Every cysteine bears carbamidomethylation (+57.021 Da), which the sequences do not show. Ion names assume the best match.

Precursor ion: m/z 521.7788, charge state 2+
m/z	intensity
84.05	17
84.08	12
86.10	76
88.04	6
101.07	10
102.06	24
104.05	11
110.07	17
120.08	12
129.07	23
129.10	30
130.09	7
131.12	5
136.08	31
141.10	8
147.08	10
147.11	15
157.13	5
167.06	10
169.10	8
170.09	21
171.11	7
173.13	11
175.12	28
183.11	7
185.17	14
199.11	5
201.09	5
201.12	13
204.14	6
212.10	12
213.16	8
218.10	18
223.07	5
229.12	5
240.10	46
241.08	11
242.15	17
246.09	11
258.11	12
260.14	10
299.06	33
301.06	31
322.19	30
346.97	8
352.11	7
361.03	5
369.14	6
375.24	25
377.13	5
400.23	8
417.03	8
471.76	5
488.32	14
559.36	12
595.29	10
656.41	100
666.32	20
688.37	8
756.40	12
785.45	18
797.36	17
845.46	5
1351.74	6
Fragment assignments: 84.05: imm. E-18; 86.10: imm. L/I; 101.07: imm. Q; 102.06: a1; 175.12: y1; 240.10: b2-18; 241.08: b2-17; 258.11: b2; 369.14: b3-18; 375.24: y3; 488.32: y4; 559.36: y5; 656.41: y6; 785.45: y7
Best candidate: EQEPALSLR
Match probability: 0.99
Elemental formula: C44H75N13O16 | Calculated monoisotopic mass: 1041.5455 Da | Matched intensity: 40% | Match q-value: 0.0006 | From protein: Polyketide synthase protein (SMACR_00527, A0A8S8ZZJ1) | Protein positions: 1028-1036 | Protein's organism: Sordaria macrospora | Observed mass: 1041.543 Da | Order not fixed by the main ion series: E1-Q2, S7-L8

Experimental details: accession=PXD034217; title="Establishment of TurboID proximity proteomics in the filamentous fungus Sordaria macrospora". In terms of species, the sample is from Sordaria macrospora. Experimental condition: material: mycelium; medium: Sordaria Westergaard's medium with 50 nM biotin and 40 mg/L arginine; time: 4 days growth; treatment: biotin boost 10 µM, 30 min; extract: biotin affinity purification (Strep-Tactin). Digest: trypsin. Acquisition was done on Q Exactive HF. Fragment m/z values are singly charged equivalents where a charge could be assigned, and as recorded otherwise.